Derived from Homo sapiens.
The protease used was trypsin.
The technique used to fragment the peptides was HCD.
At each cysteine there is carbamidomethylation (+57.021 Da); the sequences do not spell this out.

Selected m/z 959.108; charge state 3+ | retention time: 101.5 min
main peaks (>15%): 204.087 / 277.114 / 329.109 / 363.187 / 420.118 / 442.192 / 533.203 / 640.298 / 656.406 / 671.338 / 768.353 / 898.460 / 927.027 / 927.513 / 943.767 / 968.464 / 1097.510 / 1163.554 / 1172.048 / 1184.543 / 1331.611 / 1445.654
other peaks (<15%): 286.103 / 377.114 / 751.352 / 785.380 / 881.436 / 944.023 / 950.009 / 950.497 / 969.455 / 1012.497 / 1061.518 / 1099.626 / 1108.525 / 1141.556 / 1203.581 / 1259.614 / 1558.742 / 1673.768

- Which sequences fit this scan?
  (carb)-TDCLPVSSTAQNINFSESIQNYTDK 99%

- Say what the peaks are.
  363.187 y3 | 420.118 b3 | 533.203 b4 | 640.298 y5 | 768.353 y6 | 881.436 y7 | 968.464 y8 | 1097.510 y9 | 1163.554 y21-17(2+) | 1172.048 y21(2+) | 1184.543 y10 | 1331.611 y11 | 1445.654 y12 | 1558.742 y13 | 1673.768 b15-18